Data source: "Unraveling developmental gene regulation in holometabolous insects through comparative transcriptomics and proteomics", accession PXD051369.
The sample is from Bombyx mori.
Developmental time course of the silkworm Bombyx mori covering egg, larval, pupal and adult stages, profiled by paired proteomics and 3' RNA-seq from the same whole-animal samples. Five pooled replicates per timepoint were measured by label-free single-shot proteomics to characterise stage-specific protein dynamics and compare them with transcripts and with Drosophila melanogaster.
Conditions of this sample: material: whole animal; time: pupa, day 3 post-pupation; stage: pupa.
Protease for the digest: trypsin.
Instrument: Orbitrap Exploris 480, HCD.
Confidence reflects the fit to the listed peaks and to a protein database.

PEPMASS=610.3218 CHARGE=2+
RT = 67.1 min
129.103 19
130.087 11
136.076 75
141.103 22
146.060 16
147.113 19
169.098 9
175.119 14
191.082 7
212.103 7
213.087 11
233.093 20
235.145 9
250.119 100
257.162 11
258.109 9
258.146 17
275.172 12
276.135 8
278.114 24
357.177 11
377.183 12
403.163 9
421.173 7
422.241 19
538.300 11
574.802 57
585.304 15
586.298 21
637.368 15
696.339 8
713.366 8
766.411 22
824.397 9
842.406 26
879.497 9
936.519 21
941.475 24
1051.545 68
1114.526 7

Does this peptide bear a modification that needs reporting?
Nope.

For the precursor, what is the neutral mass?
1218.629 Da, obtained as 2 × (m/z − 1.00728).

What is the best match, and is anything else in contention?
APDGLEVTYVR
Certainty: secure
Other possibilities: none in contention

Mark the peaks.
y1	175.119
y4	538.300
y5	637.368
y6	766.411
y7	879.497
y8	936.519
y9	1051.545
y10++	574.802
b2	169.098
y2-NH3	257.162
a2	141.103
internal PD	213.087
imm Y	136.076
Probably co-isolated: NYVEQYFQK, 2+, precursor 609.80. Ions: y1 147.113, y2 275.172, b2 278.114, b3 377.183, y3 422.241, y4 585.304, y5 713.366, y6 842.406, y7 941.475